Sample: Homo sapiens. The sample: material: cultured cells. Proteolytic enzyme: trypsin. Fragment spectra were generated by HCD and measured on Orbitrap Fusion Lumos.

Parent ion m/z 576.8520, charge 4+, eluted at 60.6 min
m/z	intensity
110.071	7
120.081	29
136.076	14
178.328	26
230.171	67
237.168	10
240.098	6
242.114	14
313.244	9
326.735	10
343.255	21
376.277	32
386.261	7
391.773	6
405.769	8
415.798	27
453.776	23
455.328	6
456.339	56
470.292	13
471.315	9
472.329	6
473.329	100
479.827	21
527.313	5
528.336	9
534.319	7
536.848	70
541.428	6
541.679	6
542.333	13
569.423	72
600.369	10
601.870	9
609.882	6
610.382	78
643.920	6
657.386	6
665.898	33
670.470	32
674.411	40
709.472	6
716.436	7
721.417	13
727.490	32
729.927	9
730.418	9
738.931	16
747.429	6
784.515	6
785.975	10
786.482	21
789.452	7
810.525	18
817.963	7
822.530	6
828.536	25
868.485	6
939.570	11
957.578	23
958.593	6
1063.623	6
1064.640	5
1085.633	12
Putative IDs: {"(+229.16)-LLITGTEQFNQK(+229.16)PK(+229.16)": "99%"}
Molecular formula: C97[13C]12H181N22[15N]3O28 | Calculated monoisotopic mass: 2303.3822 Da | Explained intensity: 76% | Backbone bonds with an ion: 13 of 13 | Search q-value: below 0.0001 | Source protein: Golgi-specific brefeldin A-resistance guanine nucleotide exchange factor 1 (GBF1, Q92538) | Protein positions: 703-716 | Taxon: Homo sapiens
Peak labels:
y1+ 376.277
y2+ 473.329
y2++ 237.168
y3++ 415.798
y4++ 479.827
y5++ 536.848
y6++ 610.382
y7++ 674.411
y8++ 738.931
y9++ 789.452
y10++ 817.963
y11++ 868.485
b1+ 343.255
b2+ 456.339
b3+ 569.423
b4+ 670.470
b5+ 727.490
b6+ 828.536
b7+ 957.578
b8+ 1085.633
y4-NH3++ 471.315
y5-NH3++ 528.336
y6-NH3++ 601.870
y7-NH3++ 665.898
y8-H2O++ 729.927
y8-NH3++ 730.418
b5-H2O+ 709.472
b6-H2O+ 810.525
b7-H2O+ 939.570
a3+ 541.428
int. NQK(+229.16) 600.369
immonium F 120.081
whole tag 230.171